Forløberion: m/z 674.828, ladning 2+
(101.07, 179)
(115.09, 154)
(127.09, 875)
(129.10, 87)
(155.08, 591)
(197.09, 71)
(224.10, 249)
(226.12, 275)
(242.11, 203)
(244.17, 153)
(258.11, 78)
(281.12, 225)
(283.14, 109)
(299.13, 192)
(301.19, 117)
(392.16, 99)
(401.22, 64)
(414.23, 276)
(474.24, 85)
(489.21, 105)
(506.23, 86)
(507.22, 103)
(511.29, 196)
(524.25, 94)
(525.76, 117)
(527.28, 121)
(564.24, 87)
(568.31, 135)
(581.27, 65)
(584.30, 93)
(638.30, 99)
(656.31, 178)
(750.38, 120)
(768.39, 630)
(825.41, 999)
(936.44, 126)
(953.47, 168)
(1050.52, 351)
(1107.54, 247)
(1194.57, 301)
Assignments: 101.07 -> imm. Q, 127.09 -> a2, 129.10 -> y1-H2O, 155.08 -> b2, 224.10 -> b3-H2O, 226.12 -> internal PQ, 242.11 -> b3, 244.17 -> y2, 258.11 -> internal GP[+15.9949]S, 281.12 -> b4-H2O, 283.14 -> internal GPQ, 299.13 -> b4, 301.19 -> y3, 414.23 -> y4, 506.23 -> b6-H2O, 507.22 -> b6-NH3, 511.29 -> y5, 524.25 -> b6, 525.76 -> y11++, 564.24 -> b7-NH3, 568.31 -> y6, 581.27 -> b7, 750.38 -> y8-H2O, 768.39 -> y8, 825.41 -> y9, 936.44 -> y10-NH3, 953.47 -> y10, 1050.52 -> y11, 1107.54 -> y12, 1194.57 -> y13
Match: GPSGPQGP[+15.9949]SGPP[+15.9949]GPK
Estimated confidence: tentative, 40%
Lower-ranked matches: GPSGPQGPSGP[+15.9949]P[+15.9949]GPK [speculative, 35%]
Localization is not certain.
Neutral mass: 1347.641 Da

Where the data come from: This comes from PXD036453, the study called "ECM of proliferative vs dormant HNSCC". Species in the dataset: Homo sapiens and Mus musculus. The sample: strain: HEp3; material: tumor xenograft; health: head and neck squamous cell carcinoma; tumor state: proliferative; extract: decellularized ECM-enriched insoluble fraction. Enzyme used for proteolysis: trypsin. The experiment used LTQ Orbitrap Velos as its mass spectrometer.